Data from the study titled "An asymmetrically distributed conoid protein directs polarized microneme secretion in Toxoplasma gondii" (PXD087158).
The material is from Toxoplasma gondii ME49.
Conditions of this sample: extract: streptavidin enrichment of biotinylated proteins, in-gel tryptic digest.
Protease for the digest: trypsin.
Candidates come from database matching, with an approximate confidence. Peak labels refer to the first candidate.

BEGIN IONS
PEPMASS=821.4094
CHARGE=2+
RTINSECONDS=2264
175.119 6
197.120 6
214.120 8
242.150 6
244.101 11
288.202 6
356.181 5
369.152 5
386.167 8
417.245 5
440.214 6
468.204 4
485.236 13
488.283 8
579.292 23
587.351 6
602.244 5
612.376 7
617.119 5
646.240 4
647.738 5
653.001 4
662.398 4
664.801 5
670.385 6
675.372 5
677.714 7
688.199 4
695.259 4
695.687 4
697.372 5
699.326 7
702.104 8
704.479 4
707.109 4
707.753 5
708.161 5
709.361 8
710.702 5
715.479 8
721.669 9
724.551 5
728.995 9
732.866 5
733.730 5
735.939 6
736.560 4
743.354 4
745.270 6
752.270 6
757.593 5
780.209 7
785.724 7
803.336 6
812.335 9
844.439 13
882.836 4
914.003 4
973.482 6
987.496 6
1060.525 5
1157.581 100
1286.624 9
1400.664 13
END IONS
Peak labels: y1 +R = 175.119; y2 +L = 288.202; y3 +E = 417.245; y4 +A = 488.283; y5 +V = 587.351; y9 = 1060.525; y10 +P = 1157.581; y10++ = 579.292; y11 +E = 1286.624; y12 +N = 1400.664; b3 +AAV = 242.150; b5 +NE = 485.236; b5-NH3 = 468.204; int VN = 214.120; int VNEP = 440.214
Candidate: AAVNEPSEEQVAELR
How sure: high
PTMs: none
Calculated monoisotopic mass: 1640.8006 Da
Precursor mass error: +2.2 ppm
Intensity explained: 43%
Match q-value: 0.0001
Organism: Toxoplasma gondii
Residues whose order the peaks leave open: A1-V3, S7-Q10